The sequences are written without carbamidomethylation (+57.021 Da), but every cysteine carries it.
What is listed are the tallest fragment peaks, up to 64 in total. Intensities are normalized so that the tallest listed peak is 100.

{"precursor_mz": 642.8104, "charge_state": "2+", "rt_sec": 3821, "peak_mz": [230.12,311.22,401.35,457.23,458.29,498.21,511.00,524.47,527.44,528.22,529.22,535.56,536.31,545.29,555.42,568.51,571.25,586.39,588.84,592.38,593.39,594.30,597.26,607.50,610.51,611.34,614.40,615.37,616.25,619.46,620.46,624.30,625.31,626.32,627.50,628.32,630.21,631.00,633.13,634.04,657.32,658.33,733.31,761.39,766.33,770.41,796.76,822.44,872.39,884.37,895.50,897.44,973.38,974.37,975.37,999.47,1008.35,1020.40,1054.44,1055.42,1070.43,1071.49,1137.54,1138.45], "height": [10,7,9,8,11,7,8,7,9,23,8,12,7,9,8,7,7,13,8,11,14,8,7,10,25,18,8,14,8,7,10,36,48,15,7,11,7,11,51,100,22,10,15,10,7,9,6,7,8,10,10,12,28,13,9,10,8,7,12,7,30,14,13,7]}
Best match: ITADNLEAM[+15.9949]YK 0.99
Formula: C55H89N13O20S
Backbone bonds with an ion: 8 of 10
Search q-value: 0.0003
Measured neutral mass: 1283.606 Da
Matched peaks: parent-H2O++ (634.04); y9+ (1070.43); y4+ (528.22); y5+ (657.32); y9+ iso1 (1071.49); y10++ (586.39); b6+ (628.32); y7+ (884.37); y5+ iso1 (658.33); y8+ (999.47); y6+ (770.41); b4+ (401.35); y4+ iso1 (529.22); y3+ (457.23); b5-NH3+ (498.21)

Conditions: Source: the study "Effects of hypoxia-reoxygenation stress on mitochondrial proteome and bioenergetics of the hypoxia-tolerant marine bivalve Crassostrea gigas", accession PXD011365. Sample source (organism): Magallana gigas. The sample: material: gill mitochondria; extract: phosphoprotein-enriched mitochondrial proteins. The peptides result from digestion with trypsin. MS/MS fragmentation: CID. Expect fragment mass errors of up to 0.5 m/z.